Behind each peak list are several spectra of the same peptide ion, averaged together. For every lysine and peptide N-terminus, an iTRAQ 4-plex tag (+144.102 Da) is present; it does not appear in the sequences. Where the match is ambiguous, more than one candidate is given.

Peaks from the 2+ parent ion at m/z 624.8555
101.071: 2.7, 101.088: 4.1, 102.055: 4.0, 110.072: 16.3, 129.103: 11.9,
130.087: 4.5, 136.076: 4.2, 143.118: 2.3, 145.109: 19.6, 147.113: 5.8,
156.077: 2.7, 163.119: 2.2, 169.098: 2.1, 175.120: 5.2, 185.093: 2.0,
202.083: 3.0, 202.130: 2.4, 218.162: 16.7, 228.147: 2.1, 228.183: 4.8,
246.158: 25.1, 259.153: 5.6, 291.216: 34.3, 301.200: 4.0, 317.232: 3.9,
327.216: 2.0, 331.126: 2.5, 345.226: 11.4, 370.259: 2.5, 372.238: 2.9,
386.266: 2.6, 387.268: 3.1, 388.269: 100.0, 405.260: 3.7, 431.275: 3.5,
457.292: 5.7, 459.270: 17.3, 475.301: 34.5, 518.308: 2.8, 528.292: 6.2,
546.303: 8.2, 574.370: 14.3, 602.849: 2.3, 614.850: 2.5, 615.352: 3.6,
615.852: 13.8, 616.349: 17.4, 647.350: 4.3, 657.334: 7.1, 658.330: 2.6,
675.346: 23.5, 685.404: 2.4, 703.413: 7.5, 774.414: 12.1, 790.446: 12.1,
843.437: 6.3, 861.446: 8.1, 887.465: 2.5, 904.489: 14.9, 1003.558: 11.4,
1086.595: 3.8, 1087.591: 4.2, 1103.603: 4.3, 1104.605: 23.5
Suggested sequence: TVNSEVSPK
Certainty: 99%
Also possible: none
Formula: C48[13C]6H93N13[15N]2O18; Intensity explained: 77%
Annotated peaks: y1 291.216, y2 388.269, y3 475.301, y4 574.370, y5 703.413, y6 790.446, y7 904.489, y8 1003.558, b1 246.158, b2 345.226, b3 459.270, b4 546.303, b5 675.346, b6 774.414, b7 861.446, y2-18 370.259, y3-18 457.292, y5-18 685.404, y7-17 887.465, b2-18 327.216, b4-18 528.292, b5-18 657.334, b7-18 843.437, a1 218.162, a2 317.232, a3 431.275, a4 518.308, a5 647.350, parent-18^2+ 615.852, parent-17^2+ 616.349, internal SP 185.093, internal NS 202.083, internal NSE 331.126, Imm-E 102.055, intact tag 145.109, b5-18 isotope 658.330

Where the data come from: The sample was taken from Plasmodium falciparum. Method used for fragmentation: HCD.